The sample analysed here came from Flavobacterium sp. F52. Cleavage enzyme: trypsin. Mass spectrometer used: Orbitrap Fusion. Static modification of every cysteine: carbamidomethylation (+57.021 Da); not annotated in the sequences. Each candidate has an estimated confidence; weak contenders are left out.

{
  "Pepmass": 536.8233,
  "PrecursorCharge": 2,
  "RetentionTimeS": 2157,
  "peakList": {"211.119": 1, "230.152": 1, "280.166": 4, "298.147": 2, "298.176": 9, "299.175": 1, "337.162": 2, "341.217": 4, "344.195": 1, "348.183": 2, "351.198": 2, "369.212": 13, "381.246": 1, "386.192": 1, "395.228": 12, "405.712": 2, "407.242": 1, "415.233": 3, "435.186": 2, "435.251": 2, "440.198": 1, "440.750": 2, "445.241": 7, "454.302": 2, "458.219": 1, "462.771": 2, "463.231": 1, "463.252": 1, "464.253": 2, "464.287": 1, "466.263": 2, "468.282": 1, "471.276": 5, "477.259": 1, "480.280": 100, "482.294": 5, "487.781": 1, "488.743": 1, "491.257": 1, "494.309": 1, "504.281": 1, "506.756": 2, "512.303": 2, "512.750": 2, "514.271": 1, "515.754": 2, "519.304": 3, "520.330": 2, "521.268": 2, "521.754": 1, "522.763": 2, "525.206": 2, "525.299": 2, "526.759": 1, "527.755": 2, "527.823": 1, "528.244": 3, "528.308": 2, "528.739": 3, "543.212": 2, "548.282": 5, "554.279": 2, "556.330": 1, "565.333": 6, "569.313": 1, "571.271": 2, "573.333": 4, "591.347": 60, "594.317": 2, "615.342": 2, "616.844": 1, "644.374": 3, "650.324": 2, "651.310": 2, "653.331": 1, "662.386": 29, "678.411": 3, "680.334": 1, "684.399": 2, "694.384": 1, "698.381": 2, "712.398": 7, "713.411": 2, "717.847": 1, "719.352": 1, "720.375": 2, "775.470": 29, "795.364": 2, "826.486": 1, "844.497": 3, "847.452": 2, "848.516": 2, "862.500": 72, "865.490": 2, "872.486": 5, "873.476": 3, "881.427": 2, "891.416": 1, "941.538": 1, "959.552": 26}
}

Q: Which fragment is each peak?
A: y3 +FTK = 395.228 | y5 +PV = 591.347 | y6 +A = 662.386 | y7 +L = 775.470 | y8 +S = 862.500 | y9 +P = 959.552 | y9 2+ = 480.280 | b3 +IPS = 298.176 | b5 +LA = 482.294 | b7 +PV = 678.411 | y2-H2O = 230.152 | y5-H2O = 573.333 | y6-H2O = 644.374 | y8-H2O = 844.497 | y9-H2O = 941.538 | y9-H2O 2+ = 471.276 | b3-H2O = 280.166 | b5-H2O = 464.287 | a5 = 454.302 | parent-NH3 2+ = 528.308 | internal PVF = 344.195 | internal PSLA = 369.212 | internal LAPV = 381.246 | internal APVF = 415.233 | internal PVFT = 445.241 | internal PSLAP = 466.263 | internal PSLAPV = 565.333

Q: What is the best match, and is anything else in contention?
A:
  IPSLAPVFTK | 0.99

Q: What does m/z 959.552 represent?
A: m/z 959.552 is assigned as y9, that is, the last 9 residues (PSLAPVFTK), charge 1+.

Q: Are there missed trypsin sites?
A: Count: 0.

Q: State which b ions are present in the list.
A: b3, b5 and b7.

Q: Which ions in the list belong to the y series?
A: y3, y5, y6, y7, y8 and y9.